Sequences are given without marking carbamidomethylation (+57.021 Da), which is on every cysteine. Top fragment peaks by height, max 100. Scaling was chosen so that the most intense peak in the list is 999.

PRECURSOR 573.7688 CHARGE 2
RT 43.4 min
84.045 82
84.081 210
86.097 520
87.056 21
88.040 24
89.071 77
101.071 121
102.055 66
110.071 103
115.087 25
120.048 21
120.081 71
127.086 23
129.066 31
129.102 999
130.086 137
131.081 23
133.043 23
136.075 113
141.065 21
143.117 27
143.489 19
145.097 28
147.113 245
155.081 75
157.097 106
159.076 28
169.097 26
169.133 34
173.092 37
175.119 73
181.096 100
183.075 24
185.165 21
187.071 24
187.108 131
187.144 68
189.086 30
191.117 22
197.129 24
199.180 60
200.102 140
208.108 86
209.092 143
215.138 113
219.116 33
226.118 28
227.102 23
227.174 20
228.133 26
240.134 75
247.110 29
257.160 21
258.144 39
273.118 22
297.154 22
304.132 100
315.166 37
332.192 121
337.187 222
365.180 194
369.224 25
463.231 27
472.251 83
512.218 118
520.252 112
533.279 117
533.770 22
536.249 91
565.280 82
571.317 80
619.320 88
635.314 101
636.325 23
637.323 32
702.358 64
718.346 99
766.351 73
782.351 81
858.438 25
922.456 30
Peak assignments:
147.113  y1
332.192  y3
536.249  y5
635.314  y6
782.351  y7
209.092  b2
365.180  b4
512.218  b5
129.102  y1-18
130.086  y1-17
257.160  y2-18
258.144  y2-17
315.166  y3-17
472.251  y5-64
571.317  y6-64
84.045  a1
181.096  a2
337.187  a4
304.132  int. GVM[Oxidation]
84.081  imm K-17
101.071  imm Q
Peptide: [Gln->pyro-Glu]-QPGVM[Oxidation]VGM[Oxidation]GQK
P(correct): 99%
PTMs: cyclisation to pyroglutamate on the N-terminus, oxidation on M5 and oxidation on M8
Elemental formula: C47H79N13O16S2
Monoisotopic mass: 1145.5209 Da
Intensity explained: 49%
Bond coverage: 6 of 10
Residues the ladder does not order: Q1-P2, G3-V4, G7-M8, G9-Q10

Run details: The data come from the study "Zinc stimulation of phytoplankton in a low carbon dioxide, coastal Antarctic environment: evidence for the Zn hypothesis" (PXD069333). Conditions of this sample: organism: marine phytoplankton community (marine metagenome); material: seawater particulate biomass on GFF filter; setting: coastal Antarctic surface ocean, shipboard incubation. The proteins were cleaved with trypsin. Mass spectrometer: Orbitrap Fusion.